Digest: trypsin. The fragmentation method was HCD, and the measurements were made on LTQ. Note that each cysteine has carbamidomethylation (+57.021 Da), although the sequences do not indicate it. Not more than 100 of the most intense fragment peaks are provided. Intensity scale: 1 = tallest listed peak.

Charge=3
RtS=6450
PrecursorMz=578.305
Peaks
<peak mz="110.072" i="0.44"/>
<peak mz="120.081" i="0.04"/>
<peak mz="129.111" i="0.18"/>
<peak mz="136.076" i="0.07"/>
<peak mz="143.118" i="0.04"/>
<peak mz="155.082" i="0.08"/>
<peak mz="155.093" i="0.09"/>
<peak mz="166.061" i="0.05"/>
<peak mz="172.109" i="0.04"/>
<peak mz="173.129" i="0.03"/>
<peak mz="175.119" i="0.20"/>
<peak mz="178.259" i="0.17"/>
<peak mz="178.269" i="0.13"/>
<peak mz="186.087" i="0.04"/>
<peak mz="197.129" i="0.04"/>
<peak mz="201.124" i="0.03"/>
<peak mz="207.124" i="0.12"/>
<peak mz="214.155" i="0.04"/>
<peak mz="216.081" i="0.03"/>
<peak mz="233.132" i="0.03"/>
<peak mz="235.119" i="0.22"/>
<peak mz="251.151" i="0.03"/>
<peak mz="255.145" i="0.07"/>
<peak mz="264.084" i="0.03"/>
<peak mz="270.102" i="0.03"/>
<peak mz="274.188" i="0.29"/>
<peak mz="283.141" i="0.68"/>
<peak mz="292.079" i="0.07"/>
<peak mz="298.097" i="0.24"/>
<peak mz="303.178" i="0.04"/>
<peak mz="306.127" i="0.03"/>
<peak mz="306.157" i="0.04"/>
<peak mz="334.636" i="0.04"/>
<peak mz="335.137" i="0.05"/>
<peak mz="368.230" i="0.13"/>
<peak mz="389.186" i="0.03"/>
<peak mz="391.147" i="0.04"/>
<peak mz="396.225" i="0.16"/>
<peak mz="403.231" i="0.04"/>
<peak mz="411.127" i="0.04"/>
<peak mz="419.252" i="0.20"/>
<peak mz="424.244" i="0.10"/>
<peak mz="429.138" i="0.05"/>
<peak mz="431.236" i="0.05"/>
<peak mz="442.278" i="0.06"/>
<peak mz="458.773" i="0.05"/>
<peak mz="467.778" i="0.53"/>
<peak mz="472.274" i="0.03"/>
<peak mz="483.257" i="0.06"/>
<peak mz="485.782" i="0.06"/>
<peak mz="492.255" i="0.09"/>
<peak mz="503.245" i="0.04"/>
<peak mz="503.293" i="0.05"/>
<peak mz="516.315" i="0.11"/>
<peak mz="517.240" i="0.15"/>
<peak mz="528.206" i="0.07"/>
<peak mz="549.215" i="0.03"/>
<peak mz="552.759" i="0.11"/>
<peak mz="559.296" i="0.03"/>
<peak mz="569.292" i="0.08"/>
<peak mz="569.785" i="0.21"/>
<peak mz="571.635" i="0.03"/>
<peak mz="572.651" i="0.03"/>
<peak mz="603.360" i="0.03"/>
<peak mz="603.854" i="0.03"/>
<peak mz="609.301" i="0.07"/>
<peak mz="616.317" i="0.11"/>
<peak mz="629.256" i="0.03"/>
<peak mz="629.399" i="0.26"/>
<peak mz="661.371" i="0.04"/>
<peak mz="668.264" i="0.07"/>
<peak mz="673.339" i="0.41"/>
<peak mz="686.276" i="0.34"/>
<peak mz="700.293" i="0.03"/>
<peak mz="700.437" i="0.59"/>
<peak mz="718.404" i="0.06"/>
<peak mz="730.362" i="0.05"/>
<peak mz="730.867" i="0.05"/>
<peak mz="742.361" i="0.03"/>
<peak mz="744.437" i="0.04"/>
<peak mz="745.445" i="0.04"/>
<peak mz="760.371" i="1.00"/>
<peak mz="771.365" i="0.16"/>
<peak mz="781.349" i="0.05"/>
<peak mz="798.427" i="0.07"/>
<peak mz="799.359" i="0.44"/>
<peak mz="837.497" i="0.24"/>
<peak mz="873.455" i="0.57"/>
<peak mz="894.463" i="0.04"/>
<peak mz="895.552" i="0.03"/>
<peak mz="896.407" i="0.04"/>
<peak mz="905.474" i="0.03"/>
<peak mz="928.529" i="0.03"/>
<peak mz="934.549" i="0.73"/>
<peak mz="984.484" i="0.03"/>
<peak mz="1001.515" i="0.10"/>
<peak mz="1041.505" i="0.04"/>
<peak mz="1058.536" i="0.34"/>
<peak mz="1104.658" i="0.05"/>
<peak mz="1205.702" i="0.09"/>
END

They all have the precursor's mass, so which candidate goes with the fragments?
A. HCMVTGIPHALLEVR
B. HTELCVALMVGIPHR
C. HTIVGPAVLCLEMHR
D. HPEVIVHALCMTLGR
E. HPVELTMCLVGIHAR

Choice A, HCMVTGIPHALLEVR. b and y ions matched: 26 for A, 2 for B, 3 for C, 4 for D and 3 for E.

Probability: 99%
Fragment ions: 934.549 is y8 | 700.437 is y6 | 467.778 is y8++ | 110.072 is imm(H) | 799.359 is b7 | 686.276 is b6 | 274.188 is y2 | 629.399 is y5 | 837.497 is y7 | 298.097 is b2 | 235.119 is int PH | 175.119 is y1 | 419.252 is y7++ | 771.365 is a7 | 517.240 is b9++ | 207.124 is int PH-CO | 516.315 is y4 | 552.759 is b10++ | 1205.702 is y11 | 528.206 is b4 | 798.427 is y14++ | 668.264 is b6-H2O | 609.301 is b11++ | 292.079 is int CM | 718.404 is y13++ | 1104.658 is y10 | 781.349 is b7-H2O | 429.138 is b3 | 730.867 is b13++ iso1 | 730.362 is b13++ | 458.773 is y8-H2O++ | 403.231 is y3 | 661.371 is int PHALLE | 896.407 is b8 | 334.636 is b6-H2O++ | 306.157 is int PHA | 391.147 is int CMV | 411.127 is b3-H2O | 201.124 is int VT | 389.186 is int MVTG | 264.084 is int CM-CO | 173.129 is int VT-CO | 629.256 is b5 | 306.127 is b5-H2O++ | 270.102 is a2 | 603.360 is y11++